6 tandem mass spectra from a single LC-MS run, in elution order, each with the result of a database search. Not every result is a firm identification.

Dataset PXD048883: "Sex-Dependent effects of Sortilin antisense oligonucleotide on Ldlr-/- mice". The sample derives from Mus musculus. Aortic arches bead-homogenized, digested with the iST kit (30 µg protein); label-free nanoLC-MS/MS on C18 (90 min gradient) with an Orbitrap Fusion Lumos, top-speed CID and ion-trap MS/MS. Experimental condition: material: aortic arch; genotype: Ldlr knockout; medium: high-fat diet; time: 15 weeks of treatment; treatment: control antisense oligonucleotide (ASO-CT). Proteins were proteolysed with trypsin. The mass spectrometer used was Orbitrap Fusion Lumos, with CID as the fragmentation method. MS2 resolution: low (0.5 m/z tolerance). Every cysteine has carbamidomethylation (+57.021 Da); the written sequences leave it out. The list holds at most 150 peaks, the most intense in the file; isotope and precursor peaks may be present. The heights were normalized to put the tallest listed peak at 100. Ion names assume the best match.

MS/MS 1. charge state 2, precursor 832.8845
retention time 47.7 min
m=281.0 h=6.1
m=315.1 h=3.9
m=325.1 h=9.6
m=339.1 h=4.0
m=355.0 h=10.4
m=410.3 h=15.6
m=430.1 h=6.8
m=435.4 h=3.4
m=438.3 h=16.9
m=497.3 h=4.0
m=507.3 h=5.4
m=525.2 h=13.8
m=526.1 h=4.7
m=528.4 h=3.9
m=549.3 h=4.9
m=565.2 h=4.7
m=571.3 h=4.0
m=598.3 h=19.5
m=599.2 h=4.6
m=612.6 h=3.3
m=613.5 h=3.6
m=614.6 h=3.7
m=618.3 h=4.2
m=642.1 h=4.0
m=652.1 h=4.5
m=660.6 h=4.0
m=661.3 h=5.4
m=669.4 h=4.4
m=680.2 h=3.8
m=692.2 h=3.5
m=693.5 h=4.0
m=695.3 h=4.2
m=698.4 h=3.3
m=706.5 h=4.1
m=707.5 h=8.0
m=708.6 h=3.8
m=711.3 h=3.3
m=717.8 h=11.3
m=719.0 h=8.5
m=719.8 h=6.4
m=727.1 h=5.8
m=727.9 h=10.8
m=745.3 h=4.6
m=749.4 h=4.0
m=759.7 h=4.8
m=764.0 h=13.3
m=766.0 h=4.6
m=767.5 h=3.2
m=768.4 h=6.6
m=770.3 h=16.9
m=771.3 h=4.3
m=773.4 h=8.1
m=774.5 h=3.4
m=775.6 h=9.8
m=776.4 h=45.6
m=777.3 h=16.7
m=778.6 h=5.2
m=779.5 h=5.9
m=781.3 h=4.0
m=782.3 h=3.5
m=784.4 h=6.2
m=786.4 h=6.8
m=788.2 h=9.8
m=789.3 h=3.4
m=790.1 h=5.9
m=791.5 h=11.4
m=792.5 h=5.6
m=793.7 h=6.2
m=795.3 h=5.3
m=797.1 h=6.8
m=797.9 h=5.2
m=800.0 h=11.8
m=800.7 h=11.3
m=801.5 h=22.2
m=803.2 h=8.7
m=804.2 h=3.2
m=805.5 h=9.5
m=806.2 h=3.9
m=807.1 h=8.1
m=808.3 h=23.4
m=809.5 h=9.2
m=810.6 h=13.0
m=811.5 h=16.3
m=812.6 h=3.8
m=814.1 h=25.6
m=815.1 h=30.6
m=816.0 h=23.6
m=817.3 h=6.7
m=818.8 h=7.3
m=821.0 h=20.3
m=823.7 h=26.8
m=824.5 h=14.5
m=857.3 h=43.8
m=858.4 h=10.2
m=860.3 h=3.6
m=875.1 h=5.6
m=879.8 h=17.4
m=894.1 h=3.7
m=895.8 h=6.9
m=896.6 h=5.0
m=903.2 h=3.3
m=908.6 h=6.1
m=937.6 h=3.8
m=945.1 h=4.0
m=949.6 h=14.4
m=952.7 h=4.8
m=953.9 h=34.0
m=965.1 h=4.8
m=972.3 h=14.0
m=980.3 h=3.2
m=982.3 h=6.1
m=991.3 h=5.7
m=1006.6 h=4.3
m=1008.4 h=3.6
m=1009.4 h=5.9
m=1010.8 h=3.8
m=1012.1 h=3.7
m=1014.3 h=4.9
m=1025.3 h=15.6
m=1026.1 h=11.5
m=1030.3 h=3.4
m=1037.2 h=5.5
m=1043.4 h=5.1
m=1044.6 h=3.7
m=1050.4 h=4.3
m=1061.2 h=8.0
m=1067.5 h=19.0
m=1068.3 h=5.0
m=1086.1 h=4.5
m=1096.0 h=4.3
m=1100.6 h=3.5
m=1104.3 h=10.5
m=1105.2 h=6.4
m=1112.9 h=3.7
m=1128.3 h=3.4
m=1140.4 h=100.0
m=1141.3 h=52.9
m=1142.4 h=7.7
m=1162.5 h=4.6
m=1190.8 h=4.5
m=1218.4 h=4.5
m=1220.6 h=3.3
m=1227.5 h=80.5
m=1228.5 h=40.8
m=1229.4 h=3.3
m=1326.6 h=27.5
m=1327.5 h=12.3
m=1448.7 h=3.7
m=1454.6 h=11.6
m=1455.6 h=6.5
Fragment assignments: no ion series assigned
Top hit: no confident match

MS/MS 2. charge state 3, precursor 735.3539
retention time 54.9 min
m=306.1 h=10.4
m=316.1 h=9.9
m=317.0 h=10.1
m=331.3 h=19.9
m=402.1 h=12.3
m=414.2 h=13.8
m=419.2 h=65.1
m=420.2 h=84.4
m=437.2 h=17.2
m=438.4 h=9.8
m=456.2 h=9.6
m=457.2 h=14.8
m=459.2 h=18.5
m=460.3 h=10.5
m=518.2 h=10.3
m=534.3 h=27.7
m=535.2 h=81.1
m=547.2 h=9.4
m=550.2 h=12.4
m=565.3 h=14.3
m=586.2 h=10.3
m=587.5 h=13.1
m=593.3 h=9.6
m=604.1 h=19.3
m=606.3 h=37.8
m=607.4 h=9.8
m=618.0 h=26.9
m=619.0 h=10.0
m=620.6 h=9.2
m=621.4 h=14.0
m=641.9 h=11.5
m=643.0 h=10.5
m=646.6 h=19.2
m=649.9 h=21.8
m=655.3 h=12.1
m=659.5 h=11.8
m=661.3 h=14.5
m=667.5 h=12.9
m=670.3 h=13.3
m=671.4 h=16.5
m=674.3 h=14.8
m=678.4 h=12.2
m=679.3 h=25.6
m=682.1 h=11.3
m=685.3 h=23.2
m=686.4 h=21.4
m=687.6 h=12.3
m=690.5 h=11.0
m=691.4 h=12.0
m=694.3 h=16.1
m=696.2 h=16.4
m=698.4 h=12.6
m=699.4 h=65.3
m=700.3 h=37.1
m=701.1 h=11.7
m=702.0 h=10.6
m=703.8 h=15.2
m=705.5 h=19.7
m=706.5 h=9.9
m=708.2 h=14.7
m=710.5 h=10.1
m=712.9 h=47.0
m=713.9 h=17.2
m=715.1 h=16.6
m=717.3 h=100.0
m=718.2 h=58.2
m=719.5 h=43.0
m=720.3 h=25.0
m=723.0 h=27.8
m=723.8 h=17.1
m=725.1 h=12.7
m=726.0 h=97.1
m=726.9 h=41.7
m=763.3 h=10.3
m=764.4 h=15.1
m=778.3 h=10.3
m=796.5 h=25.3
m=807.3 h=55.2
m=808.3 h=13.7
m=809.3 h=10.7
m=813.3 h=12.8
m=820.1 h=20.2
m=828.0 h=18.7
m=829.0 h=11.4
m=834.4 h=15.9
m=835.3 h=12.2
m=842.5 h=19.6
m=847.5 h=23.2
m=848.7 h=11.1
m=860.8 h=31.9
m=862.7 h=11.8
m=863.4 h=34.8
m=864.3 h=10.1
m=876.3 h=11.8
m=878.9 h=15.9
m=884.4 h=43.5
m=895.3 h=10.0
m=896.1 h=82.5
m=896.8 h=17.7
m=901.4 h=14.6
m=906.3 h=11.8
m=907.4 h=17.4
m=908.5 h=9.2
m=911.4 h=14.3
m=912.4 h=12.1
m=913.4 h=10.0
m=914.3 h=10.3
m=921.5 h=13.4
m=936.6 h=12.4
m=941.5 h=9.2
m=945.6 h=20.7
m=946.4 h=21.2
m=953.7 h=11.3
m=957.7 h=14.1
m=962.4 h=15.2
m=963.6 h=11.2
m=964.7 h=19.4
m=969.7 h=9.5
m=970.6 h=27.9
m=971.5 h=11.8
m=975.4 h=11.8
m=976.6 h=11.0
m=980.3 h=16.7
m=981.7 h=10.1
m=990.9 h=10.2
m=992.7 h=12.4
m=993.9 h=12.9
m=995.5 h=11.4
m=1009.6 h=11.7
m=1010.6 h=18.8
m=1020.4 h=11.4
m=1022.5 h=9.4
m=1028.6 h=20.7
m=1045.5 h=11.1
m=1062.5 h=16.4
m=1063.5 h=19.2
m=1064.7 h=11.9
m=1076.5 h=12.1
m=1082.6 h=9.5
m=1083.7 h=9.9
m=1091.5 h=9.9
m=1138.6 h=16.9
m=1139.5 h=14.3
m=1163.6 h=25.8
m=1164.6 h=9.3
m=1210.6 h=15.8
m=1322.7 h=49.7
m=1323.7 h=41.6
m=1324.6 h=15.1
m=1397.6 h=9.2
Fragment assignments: 437.2: y3+ +CTR[Deamidated], 550.2: y4+ +I, 679.3: y5+ +E, 807.3: y6+ +Q, 906.3: y7+ +V, 1020.4: y9+ +GG, 696.2: y12++ +AHY, 860.8: y15++ +QIS, 896.1: y16++ +A, 414.2: b5+, 813.3: b9+, 621.4: b13++, 649.9: b14++ +G, 1397.6: b15+ +V, 699.4: b15++, 763.3: b16++ +Q, 828.0: b17++ +E, 884.4: b10+ or b18++, 808.3: y6+ M+1
Top hit: GADAVAQISAHYGGVQEICTR[Deamidated]
Reliability: probable
Theoretical neutral mass: 2203.0328 Da
Matched intensity: 16%

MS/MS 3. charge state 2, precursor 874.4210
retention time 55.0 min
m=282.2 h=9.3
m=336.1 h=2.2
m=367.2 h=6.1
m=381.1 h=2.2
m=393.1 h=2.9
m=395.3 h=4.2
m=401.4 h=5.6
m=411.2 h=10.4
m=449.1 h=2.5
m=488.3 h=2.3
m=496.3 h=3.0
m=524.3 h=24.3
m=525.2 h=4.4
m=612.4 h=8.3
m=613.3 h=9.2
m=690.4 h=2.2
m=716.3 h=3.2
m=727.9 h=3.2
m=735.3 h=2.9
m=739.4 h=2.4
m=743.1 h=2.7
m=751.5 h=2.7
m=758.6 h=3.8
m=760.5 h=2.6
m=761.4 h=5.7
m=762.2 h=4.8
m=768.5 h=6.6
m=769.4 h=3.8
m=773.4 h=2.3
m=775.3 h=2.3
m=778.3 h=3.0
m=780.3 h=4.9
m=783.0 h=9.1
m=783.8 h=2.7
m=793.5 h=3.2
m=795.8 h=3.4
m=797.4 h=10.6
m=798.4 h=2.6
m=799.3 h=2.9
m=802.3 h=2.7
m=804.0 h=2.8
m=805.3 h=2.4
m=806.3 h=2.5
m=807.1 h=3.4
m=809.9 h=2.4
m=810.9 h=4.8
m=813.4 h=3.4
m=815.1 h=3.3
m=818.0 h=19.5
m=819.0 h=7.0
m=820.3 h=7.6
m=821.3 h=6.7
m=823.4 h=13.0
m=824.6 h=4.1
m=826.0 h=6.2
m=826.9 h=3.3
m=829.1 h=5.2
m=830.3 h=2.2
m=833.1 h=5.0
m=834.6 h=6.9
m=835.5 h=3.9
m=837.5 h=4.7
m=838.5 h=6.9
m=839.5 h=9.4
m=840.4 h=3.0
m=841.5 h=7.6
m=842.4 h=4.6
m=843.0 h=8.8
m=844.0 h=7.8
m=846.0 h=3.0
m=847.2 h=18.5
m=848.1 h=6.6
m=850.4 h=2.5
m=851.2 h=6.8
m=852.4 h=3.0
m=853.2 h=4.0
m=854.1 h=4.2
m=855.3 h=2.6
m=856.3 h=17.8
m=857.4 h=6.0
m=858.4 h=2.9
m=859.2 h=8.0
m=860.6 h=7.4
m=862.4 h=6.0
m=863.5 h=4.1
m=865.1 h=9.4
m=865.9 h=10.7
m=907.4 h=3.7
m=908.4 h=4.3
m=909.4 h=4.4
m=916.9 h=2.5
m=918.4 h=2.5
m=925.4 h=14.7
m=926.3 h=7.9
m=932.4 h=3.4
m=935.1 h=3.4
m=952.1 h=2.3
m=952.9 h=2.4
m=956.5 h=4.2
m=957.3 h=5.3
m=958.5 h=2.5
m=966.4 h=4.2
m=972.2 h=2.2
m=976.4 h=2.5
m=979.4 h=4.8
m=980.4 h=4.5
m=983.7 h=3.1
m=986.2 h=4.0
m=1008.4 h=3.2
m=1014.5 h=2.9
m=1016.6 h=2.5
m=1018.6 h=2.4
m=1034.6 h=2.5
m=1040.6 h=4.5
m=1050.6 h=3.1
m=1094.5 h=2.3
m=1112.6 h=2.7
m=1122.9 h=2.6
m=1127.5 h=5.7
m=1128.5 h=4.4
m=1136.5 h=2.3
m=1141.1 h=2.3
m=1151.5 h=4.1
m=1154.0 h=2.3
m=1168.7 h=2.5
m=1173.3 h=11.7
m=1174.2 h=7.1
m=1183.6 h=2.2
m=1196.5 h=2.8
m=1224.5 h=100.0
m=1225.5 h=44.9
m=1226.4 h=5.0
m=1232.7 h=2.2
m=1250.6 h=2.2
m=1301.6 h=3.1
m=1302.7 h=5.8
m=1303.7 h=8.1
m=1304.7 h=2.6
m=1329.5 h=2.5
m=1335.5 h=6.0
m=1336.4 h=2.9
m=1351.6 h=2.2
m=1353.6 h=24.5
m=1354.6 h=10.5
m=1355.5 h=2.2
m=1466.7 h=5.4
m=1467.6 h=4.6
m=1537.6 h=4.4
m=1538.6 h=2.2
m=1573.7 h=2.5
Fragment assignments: 797.4: y6+, 925.4: y7+ +Q, 1127.5: y9+ +SD, 1224.5: y10+ +P, 1353.6: y11+ +E, 1466.7: y12+ +I, 1537.6: y13+ +A, 818.0: y14++ +P, 282.2: b3+ +LPA, 395.3: b4+ +I, 524.3: b5+ +E, 823.4: b8+ +PSD, 1008.4: b10+ +QG, 1573.7: b14+, 1335.5: y11-H2O+, 690.4: b7-H2O+, 367.2: a4+, 496.3: a5+, 525.2: b5+ M+1, 798.4: y6+ M+1, 926.3: y7+ M+1, 1128.5: y9+ M+1, 1225.5: y10+ M+1, 1354.6: y11+ M+1, 1467.6: y12+ M+1, 1538.6: y13+ M+1
Top hit: LPAIEPSDQGQ[Deamidated]YLCR
Reliability: probable
Theoretical neutral mass: 1746.8247 Da
Matched intensity: 38%

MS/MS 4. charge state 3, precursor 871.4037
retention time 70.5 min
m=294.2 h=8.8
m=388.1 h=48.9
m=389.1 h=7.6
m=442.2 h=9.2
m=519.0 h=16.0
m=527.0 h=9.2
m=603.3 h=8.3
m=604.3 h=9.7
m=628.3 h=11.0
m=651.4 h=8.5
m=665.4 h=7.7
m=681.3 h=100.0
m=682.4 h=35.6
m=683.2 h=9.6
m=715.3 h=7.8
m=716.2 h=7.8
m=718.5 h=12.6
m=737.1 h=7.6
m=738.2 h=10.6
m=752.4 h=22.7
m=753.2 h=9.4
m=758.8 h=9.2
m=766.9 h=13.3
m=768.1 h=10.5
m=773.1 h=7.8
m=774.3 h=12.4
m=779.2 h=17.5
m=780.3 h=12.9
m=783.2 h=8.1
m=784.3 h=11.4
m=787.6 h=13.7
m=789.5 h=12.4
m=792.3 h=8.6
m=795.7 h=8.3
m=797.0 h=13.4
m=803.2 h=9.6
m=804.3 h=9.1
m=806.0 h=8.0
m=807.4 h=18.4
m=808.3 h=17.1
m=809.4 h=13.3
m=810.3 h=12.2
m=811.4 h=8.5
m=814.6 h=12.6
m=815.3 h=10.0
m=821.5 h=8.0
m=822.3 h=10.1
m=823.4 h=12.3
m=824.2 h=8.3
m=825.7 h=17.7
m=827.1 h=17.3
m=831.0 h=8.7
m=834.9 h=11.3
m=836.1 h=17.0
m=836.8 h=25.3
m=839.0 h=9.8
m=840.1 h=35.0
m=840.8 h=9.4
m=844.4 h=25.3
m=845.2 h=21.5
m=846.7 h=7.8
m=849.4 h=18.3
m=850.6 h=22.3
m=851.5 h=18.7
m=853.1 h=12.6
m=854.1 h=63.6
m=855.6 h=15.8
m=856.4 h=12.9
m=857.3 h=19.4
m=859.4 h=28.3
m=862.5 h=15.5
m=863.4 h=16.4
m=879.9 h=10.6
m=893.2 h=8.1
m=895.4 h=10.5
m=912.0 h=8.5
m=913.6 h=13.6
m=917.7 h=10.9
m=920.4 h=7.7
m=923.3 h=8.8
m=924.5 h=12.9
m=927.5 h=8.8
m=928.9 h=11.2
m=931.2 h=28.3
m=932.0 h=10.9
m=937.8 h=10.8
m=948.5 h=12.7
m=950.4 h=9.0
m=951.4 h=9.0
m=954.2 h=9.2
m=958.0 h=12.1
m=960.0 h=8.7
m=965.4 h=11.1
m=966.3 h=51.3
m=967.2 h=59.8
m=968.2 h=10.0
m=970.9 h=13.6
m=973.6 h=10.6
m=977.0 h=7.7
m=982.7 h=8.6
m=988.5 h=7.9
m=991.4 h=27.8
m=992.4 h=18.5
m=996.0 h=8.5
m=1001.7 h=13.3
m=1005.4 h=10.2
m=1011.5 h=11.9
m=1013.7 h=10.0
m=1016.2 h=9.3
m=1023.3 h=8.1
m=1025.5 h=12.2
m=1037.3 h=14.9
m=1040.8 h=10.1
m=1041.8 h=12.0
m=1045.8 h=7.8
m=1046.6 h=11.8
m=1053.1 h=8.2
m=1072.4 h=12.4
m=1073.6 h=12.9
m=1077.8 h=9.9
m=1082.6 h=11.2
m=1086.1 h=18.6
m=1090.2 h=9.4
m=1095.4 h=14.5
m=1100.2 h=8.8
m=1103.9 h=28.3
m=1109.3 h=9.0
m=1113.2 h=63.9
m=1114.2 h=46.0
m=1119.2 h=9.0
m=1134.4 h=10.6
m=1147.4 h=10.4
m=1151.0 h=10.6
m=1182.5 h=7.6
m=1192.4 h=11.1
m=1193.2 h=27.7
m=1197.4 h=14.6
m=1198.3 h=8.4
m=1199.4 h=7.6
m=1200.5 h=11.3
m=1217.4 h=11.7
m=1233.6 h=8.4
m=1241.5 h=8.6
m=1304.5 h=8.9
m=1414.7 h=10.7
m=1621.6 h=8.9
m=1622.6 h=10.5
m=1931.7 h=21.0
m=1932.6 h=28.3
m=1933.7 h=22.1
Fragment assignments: 388.1: y4+, 681.3: y7+ +PPV, 752.4: y8+ +A, 823.4: y9+ +A, 991.4: y11+ +PA, 519.0: b5+, 779.2: b7+ +PY, 967.2: b9+ +ST, 1217.4: b11+ +SY, 1304.5: b12+ +S, 1621.6: b15+ +GPY, 895.4: b17++ +PA, 1931.7: b19+ +AA, 966.3: b19++, 1113.2: b22++ +PPV, 1037.3: b10-NH3+, 389.1: y4+ M+1, 682.4: y7+ M+1, 753.2: y8+ M+1, 968.2: b9+ M+1, 992.4: y11+ M+1, 1622.6: b15+ M+1, 1932.6: b19+ M+1
Top hit: GPYSNPYSTSYSGPYPAAAPPVPASN
Reliability: probable
Theoretical neutral mass: 2611.1867 Da
Matched intensity: 27%

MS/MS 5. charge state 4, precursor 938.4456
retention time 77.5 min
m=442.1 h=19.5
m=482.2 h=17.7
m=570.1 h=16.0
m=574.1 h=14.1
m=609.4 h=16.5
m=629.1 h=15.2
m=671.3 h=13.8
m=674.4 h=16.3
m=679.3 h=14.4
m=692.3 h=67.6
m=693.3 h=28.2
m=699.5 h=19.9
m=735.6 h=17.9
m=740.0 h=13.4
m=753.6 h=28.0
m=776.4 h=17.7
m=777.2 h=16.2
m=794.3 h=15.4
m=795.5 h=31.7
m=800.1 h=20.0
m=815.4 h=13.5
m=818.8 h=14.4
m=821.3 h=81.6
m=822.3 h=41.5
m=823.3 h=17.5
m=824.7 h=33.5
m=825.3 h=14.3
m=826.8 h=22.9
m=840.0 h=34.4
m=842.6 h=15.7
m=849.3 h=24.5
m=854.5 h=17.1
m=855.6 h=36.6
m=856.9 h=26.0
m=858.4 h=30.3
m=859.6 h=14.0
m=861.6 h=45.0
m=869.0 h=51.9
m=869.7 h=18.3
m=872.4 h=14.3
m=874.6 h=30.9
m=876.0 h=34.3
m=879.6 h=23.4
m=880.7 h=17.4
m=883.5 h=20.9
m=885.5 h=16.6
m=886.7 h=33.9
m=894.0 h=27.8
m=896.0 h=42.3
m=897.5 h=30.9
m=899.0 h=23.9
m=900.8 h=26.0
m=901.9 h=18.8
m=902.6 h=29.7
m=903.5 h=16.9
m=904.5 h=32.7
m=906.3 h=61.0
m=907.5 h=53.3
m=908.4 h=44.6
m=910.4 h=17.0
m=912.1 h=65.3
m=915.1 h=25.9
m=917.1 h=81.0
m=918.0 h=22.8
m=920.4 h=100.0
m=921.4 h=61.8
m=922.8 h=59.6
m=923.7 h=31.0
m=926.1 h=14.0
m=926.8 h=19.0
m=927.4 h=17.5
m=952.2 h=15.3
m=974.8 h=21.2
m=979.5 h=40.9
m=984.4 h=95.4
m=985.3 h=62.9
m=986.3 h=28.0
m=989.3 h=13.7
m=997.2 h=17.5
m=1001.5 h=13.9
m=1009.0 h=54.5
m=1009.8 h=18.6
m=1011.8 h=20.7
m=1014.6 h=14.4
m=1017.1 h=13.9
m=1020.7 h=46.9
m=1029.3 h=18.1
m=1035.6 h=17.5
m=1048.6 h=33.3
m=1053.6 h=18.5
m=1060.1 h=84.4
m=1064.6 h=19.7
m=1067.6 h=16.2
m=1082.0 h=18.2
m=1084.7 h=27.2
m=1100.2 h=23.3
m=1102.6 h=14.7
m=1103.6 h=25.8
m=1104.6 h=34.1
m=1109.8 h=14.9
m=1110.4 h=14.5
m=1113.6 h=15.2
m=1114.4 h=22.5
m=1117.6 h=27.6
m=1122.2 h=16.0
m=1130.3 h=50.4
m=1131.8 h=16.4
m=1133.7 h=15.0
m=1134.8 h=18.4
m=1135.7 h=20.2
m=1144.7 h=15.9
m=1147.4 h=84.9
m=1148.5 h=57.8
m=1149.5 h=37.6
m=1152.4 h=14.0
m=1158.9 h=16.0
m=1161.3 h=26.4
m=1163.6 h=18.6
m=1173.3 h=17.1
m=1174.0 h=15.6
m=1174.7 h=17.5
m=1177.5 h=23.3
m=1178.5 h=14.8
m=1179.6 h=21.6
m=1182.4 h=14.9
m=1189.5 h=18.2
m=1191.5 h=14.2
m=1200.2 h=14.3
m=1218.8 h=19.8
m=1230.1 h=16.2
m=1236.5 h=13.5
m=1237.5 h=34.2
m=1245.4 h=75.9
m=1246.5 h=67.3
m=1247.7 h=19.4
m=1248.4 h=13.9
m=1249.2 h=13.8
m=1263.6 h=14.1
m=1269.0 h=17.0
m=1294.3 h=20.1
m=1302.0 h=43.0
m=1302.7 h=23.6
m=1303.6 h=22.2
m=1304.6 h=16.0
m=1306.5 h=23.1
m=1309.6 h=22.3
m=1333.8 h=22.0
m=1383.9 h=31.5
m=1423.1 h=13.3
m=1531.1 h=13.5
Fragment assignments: 692.3: y6+, 821.3: y7+ +E, 984.4: y8+ +Y, 1147.4: y9+ +Y, 1182.4: y20++, 1113.6: b12+, 854.5: b18++, 1048.6: b21++ +LQF, 1130.3: b22++ +Y, 1245.4: b25++ +SSG, 1302.0: b26++ +I, 1383.9: b27++ +Y, 693.3: y6+ M+1, 822.3: y7+ M+1, 985.3: y8+ M+1, 1148.5: y9+ M+1
Top hit: AVATVGPISVAM[Oxidation]DASHPSLQFYSSGIYYEPNCSSK isolated at M+1
Reliability: likely
Competing matches: AVATVGP[Oxidation]ISVAMDASHPSLQFYSSGIYYEPNCSSK isolated at M+1 - unlikely
The peaks do not settle the modification site.

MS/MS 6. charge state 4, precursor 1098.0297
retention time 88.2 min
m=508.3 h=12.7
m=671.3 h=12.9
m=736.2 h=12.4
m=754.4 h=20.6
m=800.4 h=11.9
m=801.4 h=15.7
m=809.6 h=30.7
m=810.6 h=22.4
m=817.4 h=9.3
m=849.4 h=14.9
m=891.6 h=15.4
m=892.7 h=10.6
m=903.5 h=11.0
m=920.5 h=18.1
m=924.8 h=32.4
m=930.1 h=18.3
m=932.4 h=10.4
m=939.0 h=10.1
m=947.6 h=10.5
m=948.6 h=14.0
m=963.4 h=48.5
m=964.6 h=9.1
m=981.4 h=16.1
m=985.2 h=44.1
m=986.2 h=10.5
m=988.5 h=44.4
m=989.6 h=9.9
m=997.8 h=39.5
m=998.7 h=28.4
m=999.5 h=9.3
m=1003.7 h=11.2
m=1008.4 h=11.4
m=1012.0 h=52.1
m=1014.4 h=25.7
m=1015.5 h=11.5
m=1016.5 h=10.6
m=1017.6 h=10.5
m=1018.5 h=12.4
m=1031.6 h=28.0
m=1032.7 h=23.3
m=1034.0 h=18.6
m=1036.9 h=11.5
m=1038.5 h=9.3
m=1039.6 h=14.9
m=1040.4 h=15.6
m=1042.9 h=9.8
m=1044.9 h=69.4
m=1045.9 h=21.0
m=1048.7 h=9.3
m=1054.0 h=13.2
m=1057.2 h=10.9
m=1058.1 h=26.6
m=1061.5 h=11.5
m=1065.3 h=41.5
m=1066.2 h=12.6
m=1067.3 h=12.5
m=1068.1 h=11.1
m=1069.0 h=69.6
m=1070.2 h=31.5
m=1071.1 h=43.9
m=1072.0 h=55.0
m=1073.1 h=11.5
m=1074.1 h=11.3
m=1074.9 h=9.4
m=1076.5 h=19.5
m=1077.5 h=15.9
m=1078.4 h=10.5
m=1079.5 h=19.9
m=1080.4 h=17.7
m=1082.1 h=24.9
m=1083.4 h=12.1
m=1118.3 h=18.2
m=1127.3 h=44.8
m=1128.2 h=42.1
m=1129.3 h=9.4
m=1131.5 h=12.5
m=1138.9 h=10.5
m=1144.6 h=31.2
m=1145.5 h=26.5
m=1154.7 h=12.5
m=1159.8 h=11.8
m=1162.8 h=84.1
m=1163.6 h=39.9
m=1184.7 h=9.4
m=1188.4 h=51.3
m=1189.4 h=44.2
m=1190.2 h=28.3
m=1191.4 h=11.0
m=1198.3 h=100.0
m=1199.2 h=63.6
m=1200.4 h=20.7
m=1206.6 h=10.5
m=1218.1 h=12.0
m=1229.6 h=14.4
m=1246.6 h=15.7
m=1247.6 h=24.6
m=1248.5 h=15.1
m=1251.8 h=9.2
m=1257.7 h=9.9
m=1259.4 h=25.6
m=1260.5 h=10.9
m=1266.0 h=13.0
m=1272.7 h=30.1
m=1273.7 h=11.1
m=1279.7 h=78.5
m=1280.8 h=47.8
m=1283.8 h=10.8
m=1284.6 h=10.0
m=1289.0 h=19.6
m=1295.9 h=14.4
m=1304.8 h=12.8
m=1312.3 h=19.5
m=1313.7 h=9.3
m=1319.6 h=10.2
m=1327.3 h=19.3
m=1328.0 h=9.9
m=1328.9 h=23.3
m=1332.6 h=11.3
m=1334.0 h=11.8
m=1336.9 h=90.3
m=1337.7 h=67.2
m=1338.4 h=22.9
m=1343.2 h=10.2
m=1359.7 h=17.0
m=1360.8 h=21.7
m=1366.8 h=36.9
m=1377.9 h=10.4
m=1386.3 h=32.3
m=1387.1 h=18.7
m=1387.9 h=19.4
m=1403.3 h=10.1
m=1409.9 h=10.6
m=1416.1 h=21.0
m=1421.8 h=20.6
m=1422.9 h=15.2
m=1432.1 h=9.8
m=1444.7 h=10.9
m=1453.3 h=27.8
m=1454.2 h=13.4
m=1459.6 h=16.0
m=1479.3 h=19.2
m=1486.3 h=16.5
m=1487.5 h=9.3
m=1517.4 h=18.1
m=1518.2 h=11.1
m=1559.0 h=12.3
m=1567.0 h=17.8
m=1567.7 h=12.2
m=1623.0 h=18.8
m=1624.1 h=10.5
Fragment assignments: 1127.3: y20++, 1162.8: y21++ +A, 1198.3: y22++ +A, 1279.7: y23++ +Y, 1336.9: y24++ +N, 1386.3: y25++ +V, 924.8: y25+++, 1421.8: y26++ +A, 1559.0: y28++ +CN, 817.4: b7+, 932.4: b8+ +D, 1031.6: b9+ +V, 1272.7: b12+ +LGA, 1144.6: y10+ or b10+, 1623.0: y30++ or b30++, 1032.7: b9+ M+1, 1273.7: b12+ M+1
Top hit: QALVEFEDVLGACNAVNYAADNQIYIAGHPAFVNYSTSQK isolated at M+1
Reliability: unlikely
Competing matches: Q[Deamidated]ALVEFEDVLGACNAVNYAADNQIYIAGHPAFVNYSTSQK - unlikely; QALVEFEDVLGACNAVN[Deamidated]YAADNQIYIAGHPAFVNYSTSQK - unlikely; QALVEFEDVLGACNAVNYAADN[Deamidated]QIYIAGHPAFVNYSTSQK - unlikely